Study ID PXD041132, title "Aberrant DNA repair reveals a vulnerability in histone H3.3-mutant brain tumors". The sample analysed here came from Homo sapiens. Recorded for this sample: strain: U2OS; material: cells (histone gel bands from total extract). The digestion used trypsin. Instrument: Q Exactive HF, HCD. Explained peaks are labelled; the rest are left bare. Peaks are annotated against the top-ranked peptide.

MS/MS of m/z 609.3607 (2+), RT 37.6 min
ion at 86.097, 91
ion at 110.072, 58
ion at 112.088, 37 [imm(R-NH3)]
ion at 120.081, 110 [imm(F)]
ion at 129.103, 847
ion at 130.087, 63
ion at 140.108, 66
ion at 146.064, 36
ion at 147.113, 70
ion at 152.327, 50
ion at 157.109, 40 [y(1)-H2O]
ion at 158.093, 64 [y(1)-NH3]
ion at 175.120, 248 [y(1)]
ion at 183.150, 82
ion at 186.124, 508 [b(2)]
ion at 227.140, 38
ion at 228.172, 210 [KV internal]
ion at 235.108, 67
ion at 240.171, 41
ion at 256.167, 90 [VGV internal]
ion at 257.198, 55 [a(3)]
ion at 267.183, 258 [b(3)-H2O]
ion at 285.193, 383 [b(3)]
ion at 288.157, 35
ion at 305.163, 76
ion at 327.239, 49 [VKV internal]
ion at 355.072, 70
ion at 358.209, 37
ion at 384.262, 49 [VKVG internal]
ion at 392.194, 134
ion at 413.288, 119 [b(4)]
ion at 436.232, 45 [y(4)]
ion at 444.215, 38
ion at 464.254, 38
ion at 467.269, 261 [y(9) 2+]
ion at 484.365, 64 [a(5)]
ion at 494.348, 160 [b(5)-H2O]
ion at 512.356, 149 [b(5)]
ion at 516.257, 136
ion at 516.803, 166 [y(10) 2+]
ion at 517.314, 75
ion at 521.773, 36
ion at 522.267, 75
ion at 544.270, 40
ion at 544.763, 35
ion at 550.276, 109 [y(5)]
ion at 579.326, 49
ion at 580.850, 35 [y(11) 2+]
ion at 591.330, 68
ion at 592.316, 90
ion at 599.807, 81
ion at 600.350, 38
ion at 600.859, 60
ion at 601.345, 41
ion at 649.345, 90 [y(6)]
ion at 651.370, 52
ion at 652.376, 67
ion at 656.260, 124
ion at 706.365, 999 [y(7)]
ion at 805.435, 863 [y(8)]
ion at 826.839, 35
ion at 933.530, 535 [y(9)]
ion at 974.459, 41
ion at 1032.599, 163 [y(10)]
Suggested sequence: GKVKVGVNGFGR 99%
Mods: none
Precursor error: +2.3 ppm
Share of listed intensity explained: 66%
Bonds covered: 9 of 11
Protein: Glyceraldehyde-3-phosphate dehydrogenase (GAPDH, P04406)
Protein positions: 2-13
Species: Homo sapiens
Neutral mass: 1216.707 Da